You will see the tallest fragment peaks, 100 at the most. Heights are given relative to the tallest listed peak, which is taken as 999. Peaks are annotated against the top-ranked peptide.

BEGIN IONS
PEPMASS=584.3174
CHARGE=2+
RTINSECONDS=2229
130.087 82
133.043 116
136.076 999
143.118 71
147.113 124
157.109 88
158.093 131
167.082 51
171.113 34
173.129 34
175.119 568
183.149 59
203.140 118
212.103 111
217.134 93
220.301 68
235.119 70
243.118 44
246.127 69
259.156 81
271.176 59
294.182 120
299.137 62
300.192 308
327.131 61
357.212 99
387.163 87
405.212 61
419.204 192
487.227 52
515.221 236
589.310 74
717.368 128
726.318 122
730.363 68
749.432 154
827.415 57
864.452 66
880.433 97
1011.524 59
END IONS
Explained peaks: 175.119: y1 +R | 749.432: y6 | 864.452: y7 +N(+0.98) | 1011.524: y8 +F | 419.204: b3 +RFN(+0.98) | 589.310: b5 +GL | 717.368: b6 +Q | 880.433: b7 +Y | 157.109: y1-H2O | 158.093: y1-NH3 | 271.176: y2-NH3 | 143.118: int GL-CO | 171.113: int GL | 405.212: int LQY | 136.076: immonium Y
Best hit: RFN(+0.98)GLQYLR
Reliability: confident
Calculated mass: 1166.6196 Da
Order not fixed by the main ion series: G4-L5

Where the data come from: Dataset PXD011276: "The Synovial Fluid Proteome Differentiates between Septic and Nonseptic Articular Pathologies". Taxonomy: Equus caballus. Proteolysis was carried out with trypsin. Note that the instrument was Q Exactive.